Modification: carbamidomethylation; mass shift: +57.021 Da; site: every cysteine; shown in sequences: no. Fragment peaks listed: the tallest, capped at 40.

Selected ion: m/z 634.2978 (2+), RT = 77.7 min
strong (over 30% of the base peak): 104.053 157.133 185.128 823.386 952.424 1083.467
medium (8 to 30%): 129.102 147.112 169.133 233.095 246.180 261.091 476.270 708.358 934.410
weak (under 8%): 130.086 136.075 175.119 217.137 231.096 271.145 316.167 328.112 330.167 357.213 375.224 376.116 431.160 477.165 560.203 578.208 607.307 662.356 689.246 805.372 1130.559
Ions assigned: 104.053 imm(M), 129.102 y1-H2O+, 130.086 y1-NH3+, 147.112 y1+, 157.133 a2+, 185.128 b2+, 231.096 internal TE, 233.095 internal TM, 246.180 y2+, 261.091 internal ME, 316.167 b3+, 330.167 internal TEV, 357.213 y3-H2O+, 375.224 y3+, 376.116 internal MED, 476.270 y4+, 477.165 internal MEDT, 607.307 y5+, 708.358 y6+, 805.372 y7-H2O+, 823.386 y7+, 934.410 y8-H2O+, 952.424 y8+, 1083.467 y9+
Best match: ALMEDTMTEVK
Estimated probability: 0.99
Modifications: none; Elemental formula: C52H90N12O20S2; Precursor mass error: -2.0 ppm; Share of listed intensity explained: 91%; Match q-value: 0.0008; Observed mass: 1266.581 Da; Cleavage: one end was not made by the enzyme; Residues whose order the peaks leave open: A1-L2

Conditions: Protein digestion was performed with trypsin. Which instrument? Q Exactive Plus.